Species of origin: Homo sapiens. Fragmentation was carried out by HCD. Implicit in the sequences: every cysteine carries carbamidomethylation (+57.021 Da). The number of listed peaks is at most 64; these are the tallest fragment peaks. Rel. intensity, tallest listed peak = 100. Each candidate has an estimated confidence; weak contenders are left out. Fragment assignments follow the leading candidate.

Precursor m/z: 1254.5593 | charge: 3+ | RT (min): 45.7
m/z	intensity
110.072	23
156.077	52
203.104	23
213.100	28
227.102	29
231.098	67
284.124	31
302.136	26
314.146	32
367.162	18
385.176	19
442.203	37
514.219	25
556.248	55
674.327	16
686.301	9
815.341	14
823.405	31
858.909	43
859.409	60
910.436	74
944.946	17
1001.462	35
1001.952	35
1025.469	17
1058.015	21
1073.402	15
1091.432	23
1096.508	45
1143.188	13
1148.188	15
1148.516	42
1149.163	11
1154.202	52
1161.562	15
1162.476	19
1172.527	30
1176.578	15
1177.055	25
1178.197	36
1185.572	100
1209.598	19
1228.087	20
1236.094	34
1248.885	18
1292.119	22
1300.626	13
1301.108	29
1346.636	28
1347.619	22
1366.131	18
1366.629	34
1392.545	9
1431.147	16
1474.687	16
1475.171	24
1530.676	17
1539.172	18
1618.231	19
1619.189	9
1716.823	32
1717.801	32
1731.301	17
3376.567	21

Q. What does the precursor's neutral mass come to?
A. Using (m/z − 1.00728) × 3, the mass is 3760.656 Da.

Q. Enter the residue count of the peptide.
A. Residues: 37.

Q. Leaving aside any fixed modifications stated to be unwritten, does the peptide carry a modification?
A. No, none to report.

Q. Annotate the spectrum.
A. 110.072 Imm-H, 156.077 y1, 203.104 a2, 213.100 y2, 227.102 internal-PE, 231.098 b2, 284.124 b3-H2O, 302.136 b3, 314.146 y3, 385.176 y4, 442.203 y5, 514.219 internal-PEGTE, 556.248 y6, 686.301 b7, 815.341 b8, 823.405 y9, 858.909 y17++, 859.409 y17++ 13C, 910.436 y10, 1001.462 y20++, 1025.469 y11, 1058.015 y21++, 1096.508 y12, 1162.476 b11, 1176.578 y24-H2O++, 1177.055 y24-NH3++, 1185.572 y24++, 1209.598 y13, 1236.094 y25++, 1248.885 precursor-NH3+++, 1292.119 y26-NH3++, 1300.626 y26++, 1346.636 y14, 1366.131 y27++, 1366.629 y27++ 13C, 1392.545 b13, 1716.823 y17

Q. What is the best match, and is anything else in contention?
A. TEAPEGTESEMETPSAINGNPSWHLADSPAVNGATGH (confidence 99%)

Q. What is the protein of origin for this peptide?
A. Bcl-2-like protein 1 (BCL2L1, Q07817), residues 35 to 71.